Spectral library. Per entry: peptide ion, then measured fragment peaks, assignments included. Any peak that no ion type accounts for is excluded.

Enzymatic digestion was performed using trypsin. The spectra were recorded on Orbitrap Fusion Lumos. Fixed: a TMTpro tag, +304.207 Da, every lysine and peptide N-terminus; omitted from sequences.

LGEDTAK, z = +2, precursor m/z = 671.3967
305.214 39 tag ion
390.303 36 a1
418.298 77 b1
451.319 68 y1
475.320 16 b2
522.357 38 y2
576.368 10 a3
604.362 33 b3
623.404 93 y3
662.390 13 precursor-18^2
719.389 100 b4
738.430 34 y4
792.441 8 a5
802.428 4 b5-18
820.436 37 b5
863.478 11 a6
867.475 11 y5
873.466 5 b6-18
891.473 45 b6
906.486 7 y6-18
924.494 79 y6
Confidence: confident